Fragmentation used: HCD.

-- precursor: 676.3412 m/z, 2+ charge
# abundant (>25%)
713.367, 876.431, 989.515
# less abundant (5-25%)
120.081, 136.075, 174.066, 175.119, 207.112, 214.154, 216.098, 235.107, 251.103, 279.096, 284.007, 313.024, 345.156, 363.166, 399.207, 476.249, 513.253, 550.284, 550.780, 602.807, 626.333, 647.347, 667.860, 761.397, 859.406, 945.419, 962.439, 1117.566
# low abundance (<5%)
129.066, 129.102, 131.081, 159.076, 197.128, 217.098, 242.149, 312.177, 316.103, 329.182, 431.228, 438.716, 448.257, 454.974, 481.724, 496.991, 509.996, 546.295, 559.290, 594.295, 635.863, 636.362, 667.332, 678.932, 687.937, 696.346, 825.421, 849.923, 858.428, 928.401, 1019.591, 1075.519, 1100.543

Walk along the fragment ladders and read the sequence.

The precursor at m/z 676.3412 with charge 2+ has a neutral mass of 1350.668 Da.

y ions, from the C-terminus, starting at water plus a proton (19.018):
y1 175.119: +156.101 = R
y2 312.177: +137.058 = H
y3 399.207: +87.030 = S
y4 513.253: +114.046 = N
y5 626.333: +113.080 = L/I
y6 713.367: +87.034 = S
y7 876.431: +163.064 = Y
y8 989.515: +113.084 = L/I
y9 1117.566: +128.051 = Q
Remainder from the last y ion to MH+: 234.11 = a gap, perhaps A + Y, or F + S, or H + P

In the b series, reading runs from the N-terminus and begins at a proton (1.007):
b2 235.107: +234.100 = a gap, perhaps A + Y, or F + S, or H + P
b3 363.166: +128.059 = Q
b4 476.249: +113.083 = L/I

Combined: <234.100>QLYSLNSHR. These steps give only the mass of each gap. Read L as L or I.

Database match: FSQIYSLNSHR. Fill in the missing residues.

Gap 234.100 -> FS (234.100)
Whole peptide: calculated 1350.668 Da, measured 1350.668.

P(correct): 99%
Peak annotations:
ion	m/z
y7	876.431
y6	713.367
y8	989.515
b3	363.166
b3-18	345.156
y4	513.253
immonium F	120.081
y9-17^2+	550.780
y5	626.333
y1	175.119
internal YS	251.103
y3	399.207
internal SQ	216.098
y9-18^2+	550.284
y10^2+	602.807
y9	1117.566
internal QI-28	214.154
b2	235.107
a2	207.112
immonium Y	136.075
b4	476.249
y7-17	859.406
y9^2+	559.290
internal QI	242.149
y7-18	858.428
a4	448.257
internal SQI	329.182
y10-17^2+	594.295
y2	312.177
p-18^2+	667.332
b2-18	217.098
y7^2+	438.716
y6-17	696.346
y9-17	1100.543